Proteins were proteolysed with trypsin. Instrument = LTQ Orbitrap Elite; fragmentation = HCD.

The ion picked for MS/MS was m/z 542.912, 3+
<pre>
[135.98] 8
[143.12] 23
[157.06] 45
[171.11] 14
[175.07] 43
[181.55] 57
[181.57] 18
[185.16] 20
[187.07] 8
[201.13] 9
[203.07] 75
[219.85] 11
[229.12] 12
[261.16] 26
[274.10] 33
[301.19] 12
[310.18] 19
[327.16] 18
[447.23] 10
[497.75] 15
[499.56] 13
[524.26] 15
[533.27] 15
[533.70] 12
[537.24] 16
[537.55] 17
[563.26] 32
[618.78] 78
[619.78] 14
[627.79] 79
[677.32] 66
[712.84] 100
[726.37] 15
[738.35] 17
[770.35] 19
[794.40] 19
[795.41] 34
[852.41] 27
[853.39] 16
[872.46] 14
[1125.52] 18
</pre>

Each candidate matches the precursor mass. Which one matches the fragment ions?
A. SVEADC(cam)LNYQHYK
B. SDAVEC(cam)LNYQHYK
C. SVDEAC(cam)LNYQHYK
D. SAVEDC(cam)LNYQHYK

B, sequence SDAVEC(cam)LNYQHYK. Number of matched b and y ions: 7 for A, 12 for B, 7 for C and 7 for D.

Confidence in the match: secure, 99%
Fragment annotation: internal AV-CO (143.12); internal AV (171.11); a2 (175.07); internal DA (187.07); internal VE-CO (201.13); b2 (203.07); internal VE (229.12); b3 (274.10); y2 (310.18); y3 (447.23); precursor-NH3 3+ (537.24); y8 2+ (563.26); y9-H2O 2+ (618.78); y9 2+ (627.79); y10 2+ (677.32); y11 2+ (712.84); y5 (738.35); y12 2+ (770.35); y6 (852.41); y8 (1125.52)